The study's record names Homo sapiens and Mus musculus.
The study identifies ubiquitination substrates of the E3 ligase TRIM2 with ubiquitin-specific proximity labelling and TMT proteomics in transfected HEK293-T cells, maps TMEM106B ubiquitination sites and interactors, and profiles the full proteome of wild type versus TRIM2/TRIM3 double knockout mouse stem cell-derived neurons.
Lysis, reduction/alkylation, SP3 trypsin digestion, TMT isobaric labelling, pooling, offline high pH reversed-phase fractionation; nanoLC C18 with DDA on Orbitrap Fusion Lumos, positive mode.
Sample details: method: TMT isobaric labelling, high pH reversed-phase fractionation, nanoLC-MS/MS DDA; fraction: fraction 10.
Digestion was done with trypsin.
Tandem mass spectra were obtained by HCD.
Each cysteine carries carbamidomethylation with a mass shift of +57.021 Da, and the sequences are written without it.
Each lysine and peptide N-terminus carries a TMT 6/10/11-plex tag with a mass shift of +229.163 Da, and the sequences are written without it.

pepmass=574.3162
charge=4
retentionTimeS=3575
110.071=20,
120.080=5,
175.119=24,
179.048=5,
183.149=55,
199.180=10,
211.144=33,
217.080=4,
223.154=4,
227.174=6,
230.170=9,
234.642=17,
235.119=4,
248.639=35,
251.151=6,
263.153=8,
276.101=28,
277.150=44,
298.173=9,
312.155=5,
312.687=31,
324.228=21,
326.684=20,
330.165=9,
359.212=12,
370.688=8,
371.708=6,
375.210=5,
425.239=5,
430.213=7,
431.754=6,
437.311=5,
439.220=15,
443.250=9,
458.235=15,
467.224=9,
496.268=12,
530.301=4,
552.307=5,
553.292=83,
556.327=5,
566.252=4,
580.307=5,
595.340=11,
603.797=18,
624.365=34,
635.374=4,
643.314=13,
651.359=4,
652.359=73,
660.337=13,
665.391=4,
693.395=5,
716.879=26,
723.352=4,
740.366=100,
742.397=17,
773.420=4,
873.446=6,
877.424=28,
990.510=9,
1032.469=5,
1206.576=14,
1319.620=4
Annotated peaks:
110.071 → H immonium
175.119 → y1
183.149 → int(PI-CO)
199.180 → int(IL-CO)
211.144 → int(PI)
217.080 → int(SE)
223.154 → int(IH-CO)
227.174 → int(IL)
230.170 → cleaved tag
235.119 → int(HP)
248.639 → b2++
251.151 → int(IH)
277.150 → b3++
312.155 → int(ISE-H2O)
324.228 → int(PIL)
326.684 → b4++
330.165 → int(ISE)
359.212 → b1
370.688 → y7++
375.210 → b5++
430.213 → y8-H2O++
431.754 → b6++
437.311 → int(PILI)
439.220 → y8++
443.250 → int(LISE)
458.235 → y4
467.224 → int(SEIH)
496.268 → b2
553.292 → b3
566.252 → int(PGQPAD)
603.797 → y11++
624.365 → a4
643.314 → y6
652.359 → b4
660.337 → y12++
716.879 → y13++
740.366 → y7
773.420 → y14++
877.424 → y8
990.510 → y9
1206.576 → y11
Putative peptide: EHGVPILISEIHPGQPADR 0.99
Chemical formula: C99[13C]4H165N28[15N]O30
Calculated monoisotopic mass: 2293.2382 Da
Explained intensity: 81%
Backbone bonds with an ion: 14 of 18
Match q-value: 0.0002
Precursor neutral mass: 2293.236 Da
Order taken from the database: S9-E10, G14-Q15, P16-D18